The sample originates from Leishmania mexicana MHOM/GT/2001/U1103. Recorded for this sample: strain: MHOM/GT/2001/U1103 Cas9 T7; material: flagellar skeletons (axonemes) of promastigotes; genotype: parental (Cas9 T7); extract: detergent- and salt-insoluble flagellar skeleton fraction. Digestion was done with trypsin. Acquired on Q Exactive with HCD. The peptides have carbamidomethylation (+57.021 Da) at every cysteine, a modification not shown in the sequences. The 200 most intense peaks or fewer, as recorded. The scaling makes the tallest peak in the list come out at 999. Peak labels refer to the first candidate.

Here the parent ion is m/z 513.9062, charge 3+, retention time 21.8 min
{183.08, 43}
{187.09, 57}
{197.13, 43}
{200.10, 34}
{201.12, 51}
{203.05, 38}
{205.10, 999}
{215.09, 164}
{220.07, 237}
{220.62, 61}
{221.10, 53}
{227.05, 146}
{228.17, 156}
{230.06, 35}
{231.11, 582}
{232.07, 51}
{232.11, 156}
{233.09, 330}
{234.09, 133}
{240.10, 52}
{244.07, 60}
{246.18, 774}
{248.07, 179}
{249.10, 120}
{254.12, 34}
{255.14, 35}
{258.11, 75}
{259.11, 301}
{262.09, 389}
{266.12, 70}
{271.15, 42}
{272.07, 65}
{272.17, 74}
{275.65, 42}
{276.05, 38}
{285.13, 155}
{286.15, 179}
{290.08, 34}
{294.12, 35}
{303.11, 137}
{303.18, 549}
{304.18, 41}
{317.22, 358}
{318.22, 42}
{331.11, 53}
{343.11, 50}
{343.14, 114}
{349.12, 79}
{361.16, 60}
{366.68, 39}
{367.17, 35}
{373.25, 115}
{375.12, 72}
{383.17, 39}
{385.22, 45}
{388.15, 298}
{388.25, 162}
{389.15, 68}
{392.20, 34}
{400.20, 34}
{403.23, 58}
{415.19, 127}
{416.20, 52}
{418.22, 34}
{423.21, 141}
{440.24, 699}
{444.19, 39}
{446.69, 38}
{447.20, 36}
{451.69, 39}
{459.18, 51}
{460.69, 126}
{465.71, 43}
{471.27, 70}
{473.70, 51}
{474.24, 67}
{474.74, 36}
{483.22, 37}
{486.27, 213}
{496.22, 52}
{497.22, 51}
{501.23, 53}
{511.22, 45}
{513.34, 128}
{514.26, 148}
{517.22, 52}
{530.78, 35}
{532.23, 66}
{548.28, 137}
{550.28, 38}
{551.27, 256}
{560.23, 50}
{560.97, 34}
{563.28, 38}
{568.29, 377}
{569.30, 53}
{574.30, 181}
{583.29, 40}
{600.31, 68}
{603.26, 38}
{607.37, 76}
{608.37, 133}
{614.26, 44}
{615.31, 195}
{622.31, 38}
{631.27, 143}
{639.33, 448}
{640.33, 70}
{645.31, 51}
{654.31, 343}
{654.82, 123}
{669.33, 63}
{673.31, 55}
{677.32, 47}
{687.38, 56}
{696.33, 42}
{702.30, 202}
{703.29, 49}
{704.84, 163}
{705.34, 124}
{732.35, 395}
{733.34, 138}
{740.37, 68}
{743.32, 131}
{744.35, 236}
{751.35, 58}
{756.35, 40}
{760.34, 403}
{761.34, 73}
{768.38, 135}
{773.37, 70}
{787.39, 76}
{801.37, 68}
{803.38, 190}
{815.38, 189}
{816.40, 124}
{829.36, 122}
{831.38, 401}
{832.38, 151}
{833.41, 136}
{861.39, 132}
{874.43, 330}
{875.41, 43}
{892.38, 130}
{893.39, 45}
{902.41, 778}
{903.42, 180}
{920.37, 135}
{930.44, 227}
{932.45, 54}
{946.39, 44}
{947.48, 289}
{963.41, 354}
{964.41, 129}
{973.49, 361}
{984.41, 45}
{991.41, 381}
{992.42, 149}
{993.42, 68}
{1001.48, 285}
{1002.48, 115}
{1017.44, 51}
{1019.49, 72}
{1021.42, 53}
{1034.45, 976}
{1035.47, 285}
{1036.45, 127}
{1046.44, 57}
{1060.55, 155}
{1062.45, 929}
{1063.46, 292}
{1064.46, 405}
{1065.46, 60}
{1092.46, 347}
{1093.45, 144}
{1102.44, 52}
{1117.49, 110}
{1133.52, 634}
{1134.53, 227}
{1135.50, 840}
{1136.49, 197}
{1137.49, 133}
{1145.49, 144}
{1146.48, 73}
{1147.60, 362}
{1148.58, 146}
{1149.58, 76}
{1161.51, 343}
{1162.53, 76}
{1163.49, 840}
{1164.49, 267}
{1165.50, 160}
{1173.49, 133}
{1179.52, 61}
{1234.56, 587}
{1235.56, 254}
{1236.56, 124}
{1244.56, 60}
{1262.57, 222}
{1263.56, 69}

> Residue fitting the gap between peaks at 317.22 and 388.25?
The difference is 71.03, which corresponds to alanine (A), residue mass 71.04.

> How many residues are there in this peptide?
Its length is 13 residues.

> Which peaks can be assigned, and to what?
246.18 -> y2+ +VK; 317.22 -> y3+ +A; 388.25 -> y4+ +A; 548.28 -> y5+ +C; 677.32 -> y6+ +E; 947.48 -> y8+ +NR; 474.24 -> y8++; 1060.55 -> y9+ +L; 530.78 -> y9++; 1147.60 -> y10+ +S; 574.30 -> y10++; 654.31 -> y11++ +C; 704.84 -> y12++ +T; 233.09 -> b2+ +MT; 228.17 -> y2-H2O+; 816.40 -> y7-NH3+; 215.09 -> b2-H2O+; 375.12 -> b3-H2O+; 205.10 -> a2+; 318.22 -> y3+ isotope; 474.74 -> y8++ isotope; 654.82 -> y11++ isotope; 705.34 -> y12++ isotope

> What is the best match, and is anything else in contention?
MTCSLNRECAAVK [0.99]